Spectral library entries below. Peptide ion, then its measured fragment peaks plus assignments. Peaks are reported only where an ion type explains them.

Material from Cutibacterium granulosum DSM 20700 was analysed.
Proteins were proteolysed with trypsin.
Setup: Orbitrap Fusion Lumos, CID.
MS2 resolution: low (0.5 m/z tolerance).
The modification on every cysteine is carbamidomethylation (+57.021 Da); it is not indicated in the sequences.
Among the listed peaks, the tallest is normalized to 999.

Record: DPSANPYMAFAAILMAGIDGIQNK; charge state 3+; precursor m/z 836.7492
353.11	107 [b4-H2O]
389.13	443 [y3]
559.42	628 [y5]
560.33	203 [y5 iso1]
619.10	180 [b12(2+)]
674.40	396 [y6]
675.51	605 [b13(2+)]
732.22	999 [b14(2+)]
787.49	221 [y7]
788.39	139 [y7 iso1]
797.80	336 [b15(2+)]
844.50	905 [y8]
845.48	308 [y8 iso1]
915.55	265 [y9]
918.19	231 [b18(2+)]
1060.61	421 [b21(2+)]
1094.66	177 [b10]
1236.55	276 [b12]
1349.78	334 [b13]
1350.74	233 [b13 iso1]
Est. probability: 0.99